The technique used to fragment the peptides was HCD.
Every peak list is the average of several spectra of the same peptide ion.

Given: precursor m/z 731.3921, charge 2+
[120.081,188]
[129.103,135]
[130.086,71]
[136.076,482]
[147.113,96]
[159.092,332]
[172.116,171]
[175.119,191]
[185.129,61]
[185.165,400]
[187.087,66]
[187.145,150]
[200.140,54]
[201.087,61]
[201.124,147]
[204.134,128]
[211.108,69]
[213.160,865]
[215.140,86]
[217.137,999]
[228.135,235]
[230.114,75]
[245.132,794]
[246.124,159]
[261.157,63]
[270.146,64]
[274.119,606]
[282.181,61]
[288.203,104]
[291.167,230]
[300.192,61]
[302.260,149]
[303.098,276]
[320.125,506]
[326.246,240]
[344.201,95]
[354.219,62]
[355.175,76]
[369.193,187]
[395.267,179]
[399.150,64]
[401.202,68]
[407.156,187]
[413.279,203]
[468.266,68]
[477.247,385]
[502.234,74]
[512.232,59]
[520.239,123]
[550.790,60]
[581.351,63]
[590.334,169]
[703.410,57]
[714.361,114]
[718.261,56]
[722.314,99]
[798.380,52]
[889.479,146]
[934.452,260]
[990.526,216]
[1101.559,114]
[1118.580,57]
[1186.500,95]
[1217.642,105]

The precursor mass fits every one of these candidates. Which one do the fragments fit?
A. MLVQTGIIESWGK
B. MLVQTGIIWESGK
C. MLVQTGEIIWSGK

Which one? C, MLVQTGEIIWSGK. Series b and y, matched ions: 9 for A, 9 for B and 12 for C.

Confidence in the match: 99%
Fragment annotation: 129.103: y1-18, 130.086: y1-17, 147.113: y1, 159.092: imm(W), 204.134: y2, 217.137: a2, 245.132: b2, 291.167: y3, 344.201: b3, 401.202: int(TGEI), 477.247: y4, 550.790: y10-18^2+, 590.334: y5, 703.410: y6, 889.479: y8, 990.526: y9, 1101.559: y10-17, 1118.580: y10, 1217.642: y11